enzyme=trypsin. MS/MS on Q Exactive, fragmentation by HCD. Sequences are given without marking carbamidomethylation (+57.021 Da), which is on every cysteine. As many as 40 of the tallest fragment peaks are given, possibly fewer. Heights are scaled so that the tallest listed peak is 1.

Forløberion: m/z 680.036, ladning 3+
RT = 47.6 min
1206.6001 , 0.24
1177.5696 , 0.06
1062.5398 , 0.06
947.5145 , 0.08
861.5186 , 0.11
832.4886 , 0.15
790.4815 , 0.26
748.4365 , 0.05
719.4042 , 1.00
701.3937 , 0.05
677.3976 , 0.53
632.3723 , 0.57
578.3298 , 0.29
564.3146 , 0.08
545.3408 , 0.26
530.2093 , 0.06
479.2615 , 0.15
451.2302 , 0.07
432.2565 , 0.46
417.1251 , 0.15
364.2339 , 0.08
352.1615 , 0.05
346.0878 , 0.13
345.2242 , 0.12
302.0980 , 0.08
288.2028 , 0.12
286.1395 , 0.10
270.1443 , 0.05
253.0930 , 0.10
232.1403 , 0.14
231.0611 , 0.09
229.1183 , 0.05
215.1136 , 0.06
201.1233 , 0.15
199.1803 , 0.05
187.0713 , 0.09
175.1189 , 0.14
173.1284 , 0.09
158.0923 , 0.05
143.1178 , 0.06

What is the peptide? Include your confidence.
LLHDVVIADDDLSSLSLGR
Certainty: 0.99
Other contenders: none

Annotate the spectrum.
y7 = 719.4042, y6 = 632.3723, b6 = 677.3976, y4 = 432.2565, b5 = 578.3298, b7 = 790.4815, y5 = 545.3408, b11 = 1206.6001, b4 = 479.2615, LS internal = 201.1233, ADDD internal = 417.1251, y8 = 832.4886, y1 = 175.1189, y2 = 232.1403, DDD internal = 346.0878, y3 = 345.2242, b8 = 861.5186, HD internal = 253.0930, AD internal = 187.0713, DD internal = 231.0611, LS-CO internal = 173.1284, b3 = 364.2339, y9 = 947.5145, ADD internal = 302.0980, HDVV internal = 451.2302, y11 = 1177.5696, y2-NH3 = 215.1136, y10 = 1062.5398, y1-NH3 = 158.0923, HDV internal = 352.1615, y7-H2O = 701.3937, DL internal = 229.1183, a2 = 199.1803